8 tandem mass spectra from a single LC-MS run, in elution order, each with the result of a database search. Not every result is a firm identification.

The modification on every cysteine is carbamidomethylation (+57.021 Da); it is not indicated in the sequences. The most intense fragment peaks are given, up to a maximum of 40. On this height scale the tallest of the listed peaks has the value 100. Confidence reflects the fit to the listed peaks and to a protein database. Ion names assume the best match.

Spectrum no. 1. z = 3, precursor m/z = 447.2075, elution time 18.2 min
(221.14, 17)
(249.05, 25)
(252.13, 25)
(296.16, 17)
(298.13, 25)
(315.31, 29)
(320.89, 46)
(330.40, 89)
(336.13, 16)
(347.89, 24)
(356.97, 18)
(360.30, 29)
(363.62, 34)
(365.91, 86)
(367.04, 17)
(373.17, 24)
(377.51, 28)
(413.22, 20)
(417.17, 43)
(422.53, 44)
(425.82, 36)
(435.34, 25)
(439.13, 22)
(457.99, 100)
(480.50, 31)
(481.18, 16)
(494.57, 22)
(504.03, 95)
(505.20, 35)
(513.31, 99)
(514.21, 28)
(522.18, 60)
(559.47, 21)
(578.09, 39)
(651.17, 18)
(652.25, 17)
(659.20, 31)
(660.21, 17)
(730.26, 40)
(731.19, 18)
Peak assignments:
- 330.40: b4
- 360.30: y3
- 413.22: b10-H2O^2+
- 417.17: b5
- 422.53: b10^2+
- 578.09: y12^2+
Peptide matches: {"QGSGSGQSPGHGQR": "low, 40%", "none of these": "low, 60%"}

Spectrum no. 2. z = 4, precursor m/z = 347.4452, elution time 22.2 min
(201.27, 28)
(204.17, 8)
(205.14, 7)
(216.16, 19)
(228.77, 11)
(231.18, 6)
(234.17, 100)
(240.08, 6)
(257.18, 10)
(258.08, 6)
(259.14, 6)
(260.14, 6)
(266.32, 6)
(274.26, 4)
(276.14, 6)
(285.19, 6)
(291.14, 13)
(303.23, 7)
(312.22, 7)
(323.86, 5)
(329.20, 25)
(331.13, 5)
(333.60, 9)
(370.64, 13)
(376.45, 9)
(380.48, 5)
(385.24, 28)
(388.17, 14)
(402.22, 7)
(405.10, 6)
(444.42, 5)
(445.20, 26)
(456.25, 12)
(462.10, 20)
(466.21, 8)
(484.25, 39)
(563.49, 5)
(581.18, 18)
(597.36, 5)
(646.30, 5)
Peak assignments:
- 285.19: y2-H2O
- 303.23: y2
- 323.86: y5^2+
- 385.24: y3-NH3
- 402.22: y3
- 444.42: y7^2+
- 484.25: b8-H2O^2+
- 646.30: y5
Peptide matches: {"ELEQKLDEVRK": "high, 99%"}
PTMs: none
Elemental formula: C59H103N17O21
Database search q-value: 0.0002

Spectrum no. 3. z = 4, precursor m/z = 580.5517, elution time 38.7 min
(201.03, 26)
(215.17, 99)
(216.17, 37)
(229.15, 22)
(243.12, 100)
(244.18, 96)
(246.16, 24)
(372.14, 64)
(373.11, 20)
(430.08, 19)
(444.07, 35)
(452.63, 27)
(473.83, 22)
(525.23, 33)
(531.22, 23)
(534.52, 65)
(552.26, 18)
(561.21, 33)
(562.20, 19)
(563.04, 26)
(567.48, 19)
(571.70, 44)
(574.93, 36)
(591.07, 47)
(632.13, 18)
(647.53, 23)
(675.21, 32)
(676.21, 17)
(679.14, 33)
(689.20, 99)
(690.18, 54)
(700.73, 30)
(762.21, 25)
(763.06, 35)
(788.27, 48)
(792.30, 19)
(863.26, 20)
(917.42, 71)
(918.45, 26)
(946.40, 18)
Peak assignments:
- 201.03: a2
- 229.15: b2
- 430.08: y4
- 452.63: b8^2+
- 531.22: y5
- 534.52: b9^2+
- 591.07: b10^2+
- 647.53: b11^2+
- 675.21: y7
- 676.21: y7 iso1
- 762.21: y8
- 863.26: y9
Peptide matches: {"EVKPEHLAYIIYTSGSTGEPK": "high, 99%"}
PTMs: none
Elemental formula: C105H163N25O34
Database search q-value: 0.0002

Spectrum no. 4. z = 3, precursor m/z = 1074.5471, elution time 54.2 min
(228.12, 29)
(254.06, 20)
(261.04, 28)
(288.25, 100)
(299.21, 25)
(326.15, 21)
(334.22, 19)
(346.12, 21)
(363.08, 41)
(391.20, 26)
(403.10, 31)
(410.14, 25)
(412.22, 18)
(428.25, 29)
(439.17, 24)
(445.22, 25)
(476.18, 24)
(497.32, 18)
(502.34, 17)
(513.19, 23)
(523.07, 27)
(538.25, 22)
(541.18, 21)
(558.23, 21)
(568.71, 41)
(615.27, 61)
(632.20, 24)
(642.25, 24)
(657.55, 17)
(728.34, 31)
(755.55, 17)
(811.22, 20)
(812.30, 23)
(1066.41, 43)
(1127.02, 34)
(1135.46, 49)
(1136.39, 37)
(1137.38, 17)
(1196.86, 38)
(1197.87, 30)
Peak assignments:
- 228.12: b3
- 391.20: b4
- 439.17: y3
- 476.18: a5
- 538.25: y4
- 568.71: y10^2+ or y16-H2O^3+
- 642.25: b7-H2O
- 812.30: b9-H2O
- 1135.46: y10
- 1136.39: y10 iso1
- 1196.86: y24^2+
Peptide matches: {"GIGYLGVGISGGEVGALTGPSIMPGGDRDVYEK": "low, 60%", "none of these": "low, 40%"}

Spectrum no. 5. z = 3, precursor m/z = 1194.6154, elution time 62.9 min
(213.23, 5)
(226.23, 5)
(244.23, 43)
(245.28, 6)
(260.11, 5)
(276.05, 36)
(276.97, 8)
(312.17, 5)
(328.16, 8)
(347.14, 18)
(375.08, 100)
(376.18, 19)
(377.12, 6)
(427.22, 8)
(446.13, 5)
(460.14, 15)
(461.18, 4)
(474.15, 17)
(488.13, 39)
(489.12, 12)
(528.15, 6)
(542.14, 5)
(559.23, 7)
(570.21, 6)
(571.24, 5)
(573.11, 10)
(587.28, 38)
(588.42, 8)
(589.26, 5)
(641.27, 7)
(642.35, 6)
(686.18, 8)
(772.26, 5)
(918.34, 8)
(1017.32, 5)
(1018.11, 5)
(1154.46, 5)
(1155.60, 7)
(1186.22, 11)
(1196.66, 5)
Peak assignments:
- 244.23: y2
- 276.05: b2
- 347.14: a3
- 375.08: b3
- 376.18: b3 iso1
- 460.14: a4
- 488.13: b4
- 489.12: b4 iso1
- 559.23: a5
- 570.21: y6
- 587.28: b5
- 588.42: b5 iso1
- 686.18: b6
- 1154.46: y22^2+
- 1155.60: b10-H2O
Peptide matches: {"CDVIVVPYNITAEEVLQLKPDGIMLSNGPGDPK": "fairly high, 90%"}
PTMs: only the fixed ones
Elemental formula: C158H257N39O51S2
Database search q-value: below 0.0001

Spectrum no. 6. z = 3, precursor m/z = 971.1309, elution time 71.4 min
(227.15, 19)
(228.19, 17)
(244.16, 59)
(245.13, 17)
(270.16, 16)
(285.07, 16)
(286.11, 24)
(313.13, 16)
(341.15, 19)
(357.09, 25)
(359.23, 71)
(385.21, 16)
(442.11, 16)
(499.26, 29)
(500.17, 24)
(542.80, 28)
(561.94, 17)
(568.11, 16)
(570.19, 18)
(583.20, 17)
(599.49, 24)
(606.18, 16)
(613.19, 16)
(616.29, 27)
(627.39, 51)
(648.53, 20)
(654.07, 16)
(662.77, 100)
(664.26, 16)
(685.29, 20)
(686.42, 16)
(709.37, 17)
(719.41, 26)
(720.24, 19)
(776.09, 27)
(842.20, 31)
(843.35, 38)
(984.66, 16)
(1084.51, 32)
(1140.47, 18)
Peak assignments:
- 244.16: y2-H2O
- 270.16: y4^2+
- 286.11: b3
- 359.23: y3-NH3
- 385.21: b4
- 843.35: y22^3+
Peptide matches: {"VEGVEGMAQALQMIQQGRVDMTYNDK": "low, 60%", "none of these": "low, 40%"}

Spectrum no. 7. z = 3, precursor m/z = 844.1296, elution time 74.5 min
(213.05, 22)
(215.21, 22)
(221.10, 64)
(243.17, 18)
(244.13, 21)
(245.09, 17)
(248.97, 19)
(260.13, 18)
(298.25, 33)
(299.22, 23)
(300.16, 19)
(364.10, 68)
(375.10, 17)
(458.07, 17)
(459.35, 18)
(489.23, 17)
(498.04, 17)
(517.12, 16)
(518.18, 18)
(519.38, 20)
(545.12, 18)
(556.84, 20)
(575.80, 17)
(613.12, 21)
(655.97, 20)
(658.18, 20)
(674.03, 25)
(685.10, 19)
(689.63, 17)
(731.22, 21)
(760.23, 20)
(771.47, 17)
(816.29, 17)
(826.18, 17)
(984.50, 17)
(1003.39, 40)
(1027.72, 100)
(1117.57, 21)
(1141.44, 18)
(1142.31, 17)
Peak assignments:
- 260.13: y2
- 375.10: y3
- 545.12: y5
- 658.18: y6 or b13^2+
- 760.23: b7
- 984.50: b19-H2O^2+
- 1003.39: y9
Peptide matches: {"AM[Oxidation]LEDIAVLTGGKVITEDLGLDLK": "fairly high, 90%"}
PTMs: oxidation on M2
Elemental formula: C111H192N26O38S
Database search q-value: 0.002

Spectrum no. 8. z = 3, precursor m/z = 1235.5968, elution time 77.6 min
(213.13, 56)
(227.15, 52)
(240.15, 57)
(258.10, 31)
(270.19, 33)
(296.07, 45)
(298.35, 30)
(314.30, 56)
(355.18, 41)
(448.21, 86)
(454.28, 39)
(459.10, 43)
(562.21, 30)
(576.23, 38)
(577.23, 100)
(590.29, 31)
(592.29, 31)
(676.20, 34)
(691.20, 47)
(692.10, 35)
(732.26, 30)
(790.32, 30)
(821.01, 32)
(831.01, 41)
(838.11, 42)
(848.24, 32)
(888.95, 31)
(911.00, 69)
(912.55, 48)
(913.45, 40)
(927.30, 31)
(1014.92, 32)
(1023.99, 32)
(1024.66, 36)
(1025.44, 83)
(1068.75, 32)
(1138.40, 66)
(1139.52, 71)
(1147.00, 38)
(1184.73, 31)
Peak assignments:
- 213.13: b2
- 270.19: b3
- 448.21: y4
- 577.23: y5
- 676.20: y6
- 911.00: y16^2+
- 1023.99: y18^2+
- 1138.40: y10
- 1139.52: b11
Peptide matches: {"LVGLGEKVDDLQEFDPESYVYGLFSDLVEKADD": "fairly high, 90%"}
PTMs: none
Elemental formula: C167H250N36O59
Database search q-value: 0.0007

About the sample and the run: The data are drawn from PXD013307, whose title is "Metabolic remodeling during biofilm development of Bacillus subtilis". Sample organism: Bacillus subtilis subsp. subtilis NCIB 3610 = ATCC 6051 = DSM 10. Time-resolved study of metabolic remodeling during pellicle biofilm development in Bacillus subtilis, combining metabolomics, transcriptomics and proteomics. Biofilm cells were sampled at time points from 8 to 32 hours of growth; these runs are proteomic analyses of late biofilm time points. Recorded for this sample: strain: NCIB 3610; material: pellicle biofilm cells; time: 28 h. Peptides were generated by digestion with trypsin. Fragment ions were generated by HCD. Fragments were measured at unit resolution, so match them within 0.5 m/z.